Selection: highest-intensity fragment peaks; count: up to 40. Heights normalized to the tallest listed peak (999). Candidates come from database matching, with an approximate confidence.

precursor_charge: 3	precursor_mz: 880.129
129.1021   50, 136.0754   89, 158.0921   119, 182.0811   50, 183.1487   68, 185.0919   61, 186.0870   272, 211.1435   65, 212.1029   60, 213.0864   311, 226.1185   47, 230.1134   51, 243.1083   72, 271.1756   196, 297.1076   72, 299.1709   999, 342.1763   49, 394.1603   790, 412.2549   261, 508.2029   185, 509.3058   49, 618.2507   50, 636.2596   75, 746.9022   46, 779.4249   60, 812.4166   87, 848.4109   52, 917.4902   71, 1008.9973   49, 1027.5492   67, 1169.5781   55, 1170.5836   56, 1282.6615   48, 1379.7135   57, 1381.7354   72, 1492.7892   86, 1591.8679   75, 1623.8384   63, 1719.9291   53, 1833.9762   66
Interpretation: NALLPLPQTEIDKSNGVLVQNPDY (good)
Chemical formula: C117H188N30O39 | Share of listed intensity explained: 80% | Neutral mass: 2637.365 Da | Order taken from the database: N1-A2, P7-V17, L18-V19
Peaks accounted for: 182.0811 (y1), 297.1076 (y2), 394.1603 (y3), 508.2029 (y4), 636.2596 (y5), 848.4109 (y7), 1008.9973 (y18++), 186.0870 (b2), 299.1709 (b3), 412.2549 (b4), 509.3058 (b5), 618.2507 (y5-H2O), 158.0921 (a2), 271.1756 (a3), 183.1487 (LP-CO internal), 185.0919 (PD-CO internal), 211.1435 (LP internal), 212.1029 (NP internal), 213.0864 (PD internal), 226.1185 (PQ internal), 230.1134 (QT internal), 243.1083 (QN internal), 342.1763 (VQN internal), 136.0754 (imm Y)

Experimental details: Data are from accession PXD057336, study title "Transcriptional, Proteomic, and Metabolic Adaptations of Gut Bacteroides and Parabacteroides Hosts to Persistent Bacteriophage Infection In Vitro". Enzyme used for proteolysis: trypsin. MS/MS on Orbitrap Exploris 480, fragmentation by HCD.